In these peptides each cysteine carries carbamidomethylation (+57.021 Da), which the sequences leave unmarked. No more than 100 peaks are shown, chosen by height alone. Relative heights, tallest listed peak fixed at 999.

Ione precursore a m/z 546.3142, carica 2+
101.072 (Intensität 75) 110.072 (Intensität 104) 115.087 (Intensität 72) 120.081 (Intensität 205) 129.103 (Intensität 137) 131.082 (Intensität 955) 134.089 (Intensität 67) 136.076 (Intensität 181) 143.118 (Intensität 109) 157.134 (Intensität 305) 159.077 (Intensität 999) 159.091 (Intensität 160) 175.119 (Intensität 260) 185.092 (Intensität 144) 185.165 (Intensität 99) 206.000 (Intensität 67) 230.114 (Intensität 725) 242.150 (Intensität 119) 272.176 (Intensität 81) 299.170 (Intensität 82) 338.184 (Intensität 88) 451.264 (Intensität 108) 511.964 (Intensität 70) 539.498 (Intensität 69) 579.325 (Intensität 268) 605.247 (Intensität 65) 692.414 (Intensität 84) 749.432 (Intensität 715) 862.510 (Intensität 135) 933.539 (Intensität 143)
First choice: SAALGLQLYR, 99%
Modifications: none
Elemental formula: C49H82N14O14
Intensity explained: 74%
Backbone bonds with an ion: 8 of 9
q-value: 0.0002
Protein: Imidazole glycerol phosphate synthase subunit HisH (hisH, A0AAE6DHJ5)
Measured neutral mass: 1090.614 Da
What each peak is:
- 101.072: imm. Q
- 131.082: a(2)
- 136.076: imm. Y
- 159.077: b(2)
- 175.119: y(1)
- 230.114: b(3)
- 242.150: internal LQ
- 299.170: internal GLQ
- 338.184: y(2)
- 451.264: y(3)
- 579.325: y(4)
- 692.414: y(5)
- 749.432: y(6)
- 862.510: y(7)
- 933.539: y(8)

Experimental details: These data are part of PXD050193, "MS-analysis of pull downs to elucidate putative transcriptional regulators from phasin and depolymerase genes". The sample analysed here came from Cupriavidus necator H16. Promoter pull-down assays with crude protein extracts of a Ralstonia eutropha (Cupriavidus necator) H16-derived PHA copolymer-producing strain were used to find putative transcriptional regulators of the phasin gene phaP1 and the depolymerase genes phaZ3 and phaZ5. Extracts came from the growth phase (24 h, basal PHA) and the PHA-accumulation phase (72 h) on canola oil. Recorded for this sample: strain: Re2058/pCB113 (derived from H16); material: promoter pull-down eluate from crude protein extract; medium: mineral salts medium with canola oil and urea; treatment: promoter DNA pull-down. The sample was digested using trypsin. Analysis was carried out on Q Exactive HF. Peaks come from MaxQuant's processed lists, in which most multiply charged fragments are given as 1+.